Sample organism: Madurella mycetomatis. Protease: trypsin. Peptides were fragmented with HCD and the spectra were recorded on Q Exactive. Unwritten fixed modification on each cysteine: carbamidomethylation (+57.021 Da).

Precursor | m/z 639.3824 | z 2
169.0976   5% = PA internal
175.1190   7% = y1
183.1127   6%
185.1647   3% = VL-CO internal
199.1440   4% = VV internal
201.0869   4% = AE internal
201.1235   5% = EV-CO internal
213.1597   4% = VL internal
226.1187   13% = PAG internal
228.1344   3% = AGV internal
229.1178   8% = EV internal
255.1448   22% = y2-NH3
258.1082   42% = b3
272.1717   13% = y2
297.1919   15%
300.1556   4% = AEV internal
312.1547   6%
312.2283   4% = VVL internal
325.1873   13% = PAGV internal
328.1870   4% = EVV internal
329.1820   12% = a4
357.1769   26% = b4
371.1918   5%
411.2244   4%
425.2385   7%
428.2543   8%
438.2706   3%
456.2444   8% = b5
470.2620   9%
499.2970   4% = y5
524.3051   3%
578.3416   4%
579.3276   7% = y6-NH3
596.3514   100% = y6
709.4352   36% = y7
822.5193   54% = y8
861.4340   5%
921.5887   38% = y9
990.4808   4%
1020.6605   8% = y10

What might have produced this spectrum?
GAEVVLIPAGVPR, 99%

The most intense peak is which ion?
Ion y6 is the peak at m/z 596.3514: the last 6 residues (PAGVPR), charge 1+.

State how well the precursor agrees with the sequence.
m/z calculated: 639.3824. Resulting error: -0.1 ppm.